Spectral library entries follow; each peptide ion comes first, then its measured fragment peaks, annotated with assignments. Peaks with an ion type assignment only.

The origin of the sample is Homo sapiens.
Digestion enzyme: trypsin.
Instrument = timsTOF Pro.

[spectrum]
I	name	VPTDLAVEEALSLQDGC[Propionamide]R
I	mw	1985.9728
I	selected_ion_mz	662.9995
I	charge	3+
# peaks
#1 (349.165 7) = y2
#2 (406.192 16) = y3
#3 (413.209 13) = b4
#4 (498.258 13) = internal PTDLA
#5 (521.214 52) = y4
#6 (526.285 13) = b5
#7 (597.329 20) = b6
#8 (632.247 23) = y5-NH3
#9 (649.270 100) = y5
#10 (696.396 39) = b7
#11 (762.354 48) = y6
#12 (807.426 5) = b8-H2O
#13 (825.438 28) = b8
#14 (831.374 4) = y7-H2O
#15 (832.357 7) = y7-NH3
#16 (849.387 96) = y7
#17 (954.477 29) = b9
#18 (962.477 20) = y8
#19 (1025.513 43) = b10
#20 (1033.508 11) = y9
#21 (1162.532 4) = y10
#22 (1207.604 5) = b12-H2O
#23 (1225.635 8) = b12
Probability: 98%